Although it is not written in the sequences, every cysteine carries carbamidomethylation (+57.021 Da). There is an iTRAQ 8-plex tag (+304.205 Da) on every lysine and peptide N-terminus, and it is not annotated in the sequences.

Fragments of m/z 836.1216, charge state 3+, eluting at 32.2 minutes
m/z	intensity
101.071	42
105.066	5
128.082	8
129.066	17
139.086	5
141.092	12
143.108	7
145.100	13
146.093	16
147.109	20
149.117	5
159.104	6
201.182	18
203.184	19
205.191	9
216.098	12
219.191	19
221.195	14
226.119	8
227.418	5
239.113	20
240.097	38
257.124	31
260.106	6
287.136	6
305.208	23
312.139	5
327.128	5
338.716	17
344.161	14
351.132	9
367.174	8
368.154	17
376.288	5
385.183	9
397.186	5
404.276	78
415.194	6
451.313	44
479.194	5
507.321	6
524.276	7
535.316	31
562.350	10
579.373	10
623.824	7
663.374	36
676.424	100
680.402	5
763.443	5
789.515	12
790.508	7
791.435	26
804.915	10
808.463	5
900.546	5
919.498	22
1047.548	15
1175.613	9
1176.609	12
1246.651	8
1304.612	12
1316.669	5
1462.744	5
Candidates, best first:
#1 VMQQQQQASQQQLPQK 0.99
Mods: only the fixed ones
Chemical formula: C92[13C]14H180N32[15N]2O33S
Calculated monoisotopic mass: 2505.3583 Da
Explained intensity: 58%
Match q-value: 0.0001
Observed mass: 2505.343 Da
Residues whose order the peaks leave open: S9-Q12
Interpreted peaks: y(1)+ +K (451.31), y(2)+ +Q (579.37), y(3)+ +P (676.42), y(3)++ (338.72), y(4)+ +L (789.52), b(1)+ +V (404.28), b(2)+ +M (535.32), b(3)+ +Q (663.37), b(4)+ +Q (791.44), b(5)+ +Q (919.50), b(6)+ +Q (1047.55), b(7)+ +Q (1175.61), b(8)+ +A (1246.65), y(2)-NH3+ (562.35), y(5)-NH3+ (900.55), b(9)-NH3+ (1316.67), a(1)+ (376.29), a(2)+ (507.32), a(4)+ (763.44), SQ internal (216.10), PQ internal (226.12), QQ internal (257.12), MQ internal (260.11), QQQ internal (385.18), QQAS internal (415.19), immonium Q (101.07), b(7)+ M+1 (1176.61)

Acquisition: The specimen is from Capra hircus. Sample details: strain: Anhui white goat; material: ovary; itraq mix: prepubertal and pubertal ovaries. The digesting enzyme was trypsin. Instrument: Q Exactive HF.